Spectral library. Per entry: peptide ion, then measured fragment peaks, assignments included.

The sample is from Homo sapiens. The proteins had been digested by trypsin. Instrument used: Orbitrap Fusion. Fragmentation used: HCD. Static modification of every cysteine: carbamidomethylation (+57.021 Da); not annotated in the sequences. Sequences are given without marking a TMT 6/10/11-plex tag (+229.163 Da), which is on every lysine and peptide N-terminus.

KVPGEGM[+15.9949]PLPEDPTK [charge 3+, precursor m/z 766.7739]
{173.452, 6}
{173.462, 14}
{175.119, 6}
{183.149, 7}
{227.103, 5} PE internal
{230.170, 19} cleaved tag
{248.181, 12}
{262.151, 15}
{329.754, 6}
{342.129, 13} PED internal
{343.752, 7} b2++
{365.263, 58}
{376.275, 11} y1
{391.224, 6}
{399.738, 6}
{455.253, 13}
{458.253, 19} y6++
{477.323, 6} y2
{480.313, 7}
{485.311, 13} b5++
{513.821, 17} b6++
{519.775, 33}
{541.342, 17}
{555.340, 31}
{574.376, 100} y3
{576.319, 5}
{579.381, 8}
{587.339, 58} b7++
{587.422, 9}
{603.867, 11}
{635.865, 8} b8++
{646.410, 21}
{660.408, 26}
{678.308, 9}
{678.411, 26}
{686.497, 15} b2
{689.404, 18} y4
{692.408, 30} b9++
{729.519, 9}
{745.439, 29} parent-CH4SO+++
{749.342, 7}
{781.443, 9}
{818.446, 6} y5
{830.970, 12}
{863.386, 12}
{915.499, 99} y6
{934.424, 12}
{963.561, 6}
{969.617, 6} b5
{1021.454, 22}
{1026.635, 9} b6
{1038.541, 11}
{1081.678, 5}
{1109.673, 9} b7-CH4SO
{1125.638, 11} y8
{1132.486, 5}
{1147.177, 7}
{1149.513, 9}
{1151.631, 7}
{1160.165, 5}
{1168.691, 8}
{1169.180, 17}
{1173.670, 12} b7
{1319.815, 5} b9-CH4SO
Probability: 99%